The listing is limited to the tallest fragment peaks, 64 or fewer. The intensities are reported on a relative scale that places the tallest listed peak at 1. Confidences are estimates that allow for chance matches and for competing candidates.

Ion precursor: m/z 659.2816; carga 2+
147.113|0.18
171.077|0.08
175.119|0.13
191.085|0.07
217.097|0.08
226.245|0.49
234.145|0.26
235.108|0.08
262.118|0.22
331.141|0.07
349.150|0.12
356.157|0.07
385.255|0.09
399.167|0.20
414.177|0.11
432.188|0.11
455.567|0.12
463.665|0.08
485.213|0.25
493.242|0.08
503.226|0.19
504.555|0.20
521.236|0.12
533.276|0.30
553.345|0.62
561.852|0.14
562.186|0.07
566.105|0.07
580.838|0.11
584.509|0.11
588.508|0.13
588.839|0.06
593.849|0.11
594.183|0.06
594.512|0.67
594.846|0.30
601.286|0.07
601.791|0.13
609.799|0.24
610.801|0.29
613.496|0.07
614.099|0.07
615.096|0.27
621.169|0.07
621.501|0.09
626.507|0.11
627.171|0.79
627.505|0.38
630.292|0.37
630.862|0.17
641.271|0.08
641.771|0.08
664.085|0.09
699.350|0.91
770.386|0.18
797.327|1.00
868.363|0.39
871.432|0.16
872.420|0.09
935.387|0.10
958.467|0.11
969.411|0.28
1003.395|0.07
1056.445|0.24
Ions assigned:
147.113  y1
234.145  y2
533.276  y5
797.327  y7
399.167  y7++
868.363  y8
969.411  y9
485.213  y9++
1056.445  y10
262.118  b3
349.150  b4
521.236  b6
699.350  y7-H3PO4
770.386  y8-H3PO4
871.432  y9-H3PO4
958.467  y10-H3PO4
331.141  b4-H2O
432.188  b5-H2O
503.226  b6-H2O
493.242  a6
217.097  internal FS-H2O
235.108  internal FS
Putative IDs: {"GGFSTAPS(+79.97)PAMSK": "confident"}
Molecular formula: C53H85N14O21PS; Calculated monoisotopic mass: 1316.5472 Da; Mass error: +1.1 ppm; Explained intensity: 42%; Bond coverage: 7 of 12; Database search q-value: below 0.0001; Order not shown by the fragments: G1-F3, P7-S8, P9-M11

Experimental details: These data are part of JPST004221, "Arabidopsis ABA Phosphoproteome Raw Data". The sample comes from Arabidopsis thaliana. Conditions of this sample: strain: Col-0; genotype: wild type; material: root; treatment: abscisic acid (ABA); dose: 50 µM; time: 0 min; extract: phosphopeptide enrichment (HAMMOC). Digestion of the proteins employed trypsin. MS2 spectra: HCD, acquired on Q Exactive.